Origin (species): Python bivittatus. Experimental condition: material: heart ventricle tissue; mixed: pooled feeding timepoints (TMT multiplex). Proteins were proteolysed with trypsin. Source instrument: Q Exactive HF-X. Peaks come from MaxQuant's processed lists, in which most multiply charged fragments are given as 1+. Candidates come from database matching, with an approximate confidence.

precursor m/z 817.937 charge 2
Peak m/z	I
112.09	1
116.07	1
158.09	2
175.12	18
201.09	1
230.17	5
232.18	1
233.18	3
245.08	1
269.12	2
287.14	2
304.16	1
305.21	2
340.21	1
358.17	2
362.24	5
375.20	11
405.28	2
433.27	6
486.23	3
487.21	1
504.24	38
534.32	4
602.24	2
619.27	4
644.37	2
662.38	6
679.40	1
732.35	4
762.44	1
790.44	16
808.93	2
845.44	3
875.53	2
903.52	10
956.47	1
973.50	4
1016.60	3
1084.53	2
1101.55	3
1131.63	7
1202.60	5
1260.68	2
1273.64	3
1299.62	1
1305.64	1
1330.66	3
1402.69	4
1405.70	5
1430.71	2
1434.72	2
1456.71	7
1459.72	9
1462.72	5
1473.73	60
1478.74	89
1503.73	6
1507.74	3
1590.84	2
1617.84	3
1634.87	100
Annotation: y1 = 175.12, y2 = 304.16, y3 = 375.20, y4 = 504.24, y5 = 619.27, y6 = 732.35, y7 = 845.44, y8 = 973.50, y9 = 1101.55, y10 = 1202.60, y11 = 1273.64, b1 = 362.24, b2 = 433.27, b3 = 534.32, b4 = 662.38, b5 = 790.44, b6 = 903.52, b7 = 1016.60, b8 = 1131.63, b9 = 1260.68, y1-NH3 = 158.09, y2-NH3 = 287.14, y3-NH3 = 358.17, y4-H2O = 486.23, y4-NH3 = 487.21, y5-NH3 = 602.24, y8-NH3 = 956.47, y9-NH3 = 1084.53, b4-H2O = 644.37, a2 = 405.28, a5 = 762.44, a6 = 875.53, parent-H2O++ = 808.93, parent = 1634.87, immonium R-NH3 = 112.09, whole tag = 305.21
Assignment: (tmtpro)-GATQQIIDEAER, 99%
Elemental formula: C62[13C]7H116N18[15N]2O25 | Calculated monoisotopic mass: 1633.8596 Da | Bonds covered: 11 of 11 | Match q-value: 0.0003 | Source protein: T-complex protein 1 subunit beta (CCT2, A0A9F2MXC5) | Protein's organism: Python bivittatus | Residues the ladder does not order: none